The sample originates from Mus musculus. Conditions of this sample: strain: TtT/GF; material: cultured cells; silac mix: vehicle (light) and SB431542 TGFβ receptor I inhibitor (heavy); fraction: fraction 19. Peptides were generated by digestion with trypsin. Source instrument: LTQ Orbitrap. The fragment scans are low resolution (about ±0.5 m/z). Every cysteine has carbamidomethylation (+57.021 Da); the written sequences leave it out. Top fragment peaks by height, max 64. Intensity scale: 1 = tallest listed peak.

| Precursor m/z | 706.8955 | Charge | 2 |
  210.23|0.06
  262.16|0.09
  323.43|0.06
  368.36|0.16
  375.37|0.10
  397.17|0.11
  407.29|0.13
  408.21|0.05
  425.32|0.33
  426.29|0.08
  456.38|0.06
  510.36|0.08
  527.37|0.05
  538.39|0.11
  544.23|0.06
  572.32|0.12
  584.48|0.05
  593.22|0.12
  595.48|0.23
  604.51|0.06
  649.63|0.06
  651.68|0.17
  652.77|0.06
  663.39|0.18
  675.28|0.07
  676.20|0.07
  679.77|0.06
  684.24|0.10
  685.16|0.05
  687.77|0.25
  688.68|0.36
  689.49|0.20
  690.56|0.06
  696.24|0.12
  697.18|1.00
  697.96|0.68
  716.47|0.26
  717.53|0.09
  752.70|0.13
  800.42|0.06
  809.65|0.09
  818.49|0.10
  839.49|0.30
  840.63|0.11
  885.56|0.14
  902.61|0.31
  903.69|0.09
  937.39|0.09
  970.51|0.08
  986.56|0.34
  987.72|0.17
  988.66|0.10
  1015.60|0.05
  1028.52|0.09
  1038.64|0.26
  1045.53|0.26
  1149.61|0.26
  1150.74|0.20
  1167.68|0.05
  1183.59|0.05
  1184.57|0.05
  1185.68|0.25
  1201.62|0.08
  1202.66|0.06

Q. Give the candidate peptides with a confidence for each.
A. NLFTQTLGLGSQK(+6), 99%

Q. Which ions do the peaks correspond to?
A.
425.32	y(4)
1038.64	y(10)
1045.53	b(10)
1185.68	y(11)
595.48	y(6)
368.36	y(3)
407.29	y(4)-H2O
538.39	y(5)
818.49	b(7)
375.37	b(3)
937.39	y(9)
1028.52	b(10)-NH3
809.65	y(8)
426.29	y(4) 13C
970.51	b(9)-H2O
800.42	b(7)-H2O
210.23	b(2)-H2O
604.51	b(5)
584.48	y(11)-H2O++
1167.68	y(11)-H2O

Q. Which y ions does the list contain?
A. y3, y4, y5, y6, y8, y9, y10 and y11.

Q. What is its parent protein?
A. NAD-dependent protein deacetylase sirtuin-2 (Sirt2, Q8VDQ8), residues 43 to 55.

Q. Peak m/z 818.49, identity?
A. The m/z 818.49 peak is b(7), meaning the first 7 residues (NLFTQTL), charge 1+.